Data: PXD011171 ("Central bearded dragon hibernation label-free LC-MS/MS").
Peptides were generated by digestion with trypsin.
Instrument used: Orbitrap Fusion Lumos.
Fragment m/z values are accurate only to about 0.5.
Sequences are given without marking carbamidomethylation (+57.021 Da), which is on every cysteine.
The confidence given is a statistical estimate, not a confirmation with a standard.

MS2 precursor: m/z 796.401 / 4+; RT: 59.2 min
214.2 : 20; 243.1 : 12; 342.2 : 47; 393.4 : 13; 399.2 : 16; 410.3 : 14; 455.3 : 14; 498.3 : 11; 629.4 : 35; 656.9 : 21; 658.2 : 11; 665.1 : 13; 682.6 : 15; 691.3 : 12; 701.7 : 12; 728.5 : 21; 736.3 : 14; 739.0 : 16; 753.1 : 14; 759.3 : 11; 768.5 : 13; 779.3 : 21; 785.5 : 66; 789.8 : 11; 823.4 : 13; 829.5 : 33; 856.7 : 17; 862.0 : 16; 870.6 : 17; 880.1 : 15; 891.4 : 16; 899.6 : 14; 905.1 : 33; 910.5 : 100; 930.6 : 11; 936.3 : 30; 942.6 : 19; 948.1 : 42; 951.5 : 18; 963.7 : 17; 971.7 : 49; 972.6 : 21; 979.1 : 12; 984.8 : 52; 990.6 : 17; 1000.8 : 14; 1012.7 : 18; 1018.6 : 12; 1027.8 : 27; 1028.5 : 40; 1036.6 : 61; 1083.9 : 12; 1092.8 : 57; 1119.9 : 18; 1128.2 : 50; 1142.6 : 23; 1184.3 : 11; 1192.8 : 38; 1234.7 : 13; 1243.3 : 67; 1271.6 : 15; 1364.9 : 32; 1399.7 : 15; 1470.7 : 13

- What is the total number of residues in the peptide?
  29 residues long.

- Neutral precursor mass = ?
  Neutral mass: 3181.575 Da; formula: (m/z − 1.00728) × 4.

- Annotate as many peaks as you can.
  y25+++ or b9-H2O+ = 910.5, y22++ = 1243.3, y7+ = 785.5, y19++ = 1092.8, y20++ = 1128.2, y8+ or y17++ = 971.7, b3+ = 342.2, y9+ = 1028.5, y21++ = 1192.8, y5+ = 629.4, y22+++ = 829.5, y25++ = 1364.9, y16++ = 936.3, y10+ = 1142.6, y6+ = 728.5, b2+ = 214.2, y27+++ = 990.6, y15++ = 856.7, y3+ = 399.2, y24+++ = 891.4, y12+ = 1399.7, y11+ = 1271.6, b14++ or y13++ = 736.3, b4+ = 455.3, y7++ = 393.4, y13+ = 1470.7, y4+ = 498.3

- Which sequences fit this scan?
  VNQIGSVTEAIQACKLAQENGWGVMVSHR, probability 0.99

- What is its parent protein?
  Alpha-enolase (ENO2, A0A6J0UNW7), residues 344 to 372.